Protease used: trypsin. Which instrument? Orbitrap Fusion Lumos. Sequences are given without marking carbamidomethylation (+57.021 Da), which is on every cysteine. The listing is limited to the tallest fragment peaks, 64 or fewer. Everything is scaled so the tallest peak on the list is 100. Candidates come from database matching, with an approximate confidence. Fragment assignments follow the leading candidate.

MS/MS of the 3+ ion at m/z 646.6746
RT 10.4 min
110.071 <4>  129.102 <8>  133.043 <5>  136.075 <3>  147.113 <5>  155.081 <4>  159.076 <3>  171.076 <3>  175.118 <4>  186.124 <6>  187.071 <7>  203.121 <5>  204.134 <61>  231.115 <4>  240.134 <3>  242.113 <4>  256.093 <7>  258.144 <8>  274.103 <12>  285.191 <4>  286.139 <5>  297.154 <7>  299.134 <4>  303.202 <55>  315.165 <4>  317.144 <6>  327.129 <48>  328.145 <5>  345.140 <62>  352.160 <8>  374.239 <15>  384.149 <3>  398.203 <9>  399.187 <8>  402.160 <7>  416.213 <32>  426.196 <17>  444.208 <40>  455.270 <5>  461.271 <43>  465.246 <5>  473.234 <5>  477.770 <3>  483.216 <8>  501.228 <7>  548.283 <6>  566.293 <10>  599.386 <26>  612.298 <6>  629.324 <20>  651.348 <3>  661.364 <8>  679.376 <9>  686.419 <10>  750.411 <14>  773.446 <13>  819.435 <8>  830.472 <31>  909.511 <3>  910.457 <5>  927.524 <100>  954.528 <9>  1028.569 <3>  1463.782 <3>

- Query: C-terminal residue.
  That is arginine (R).

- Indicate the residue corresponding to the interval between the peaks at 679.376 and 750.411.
  With a residue mass of 71.037, alanine (A) matches the gap of 71.035.

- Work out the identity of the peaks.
  - y1 +R, 175.118
- y5, 599.386
- y6 +S, 686.419
- y7 +S, 773.446
- y8 +G, 830.472
- y9 +P, 927.524
- y10 +T, 1028.569
- b3 +VDH, 352.160
- b4 +L, 465.246
- b5 +T, 566.293
- b6 +L, 679.376
- b7 +A, 750.411
- y9-H2O, 909.511
- b5-H2O, 548.283
- b6-H2O, 661.364
- internal-PGS, 242.113
- internal-SPT, 286.139
- internal-PGSSP, 426.196
- Imm-H, 110.071
- Imm-C(cam), 133.043

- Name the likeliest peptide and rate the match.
  VDHLTLACTPGSSPTLLR
Assignment confidence: almost certain, 99%
Other candidates: n/a

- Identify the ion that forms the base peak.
  Ion y9 is the peak at m/z 927.524: the last 9 residues (PGSSPTLLR), charge 1+.

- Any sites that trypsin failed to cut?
  No missed cleavages.

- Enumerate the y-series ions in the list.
  y1, y5, y6, y7, y8, y9 and y10.

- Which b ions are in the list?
  b3, b4, b5, b6 and b7.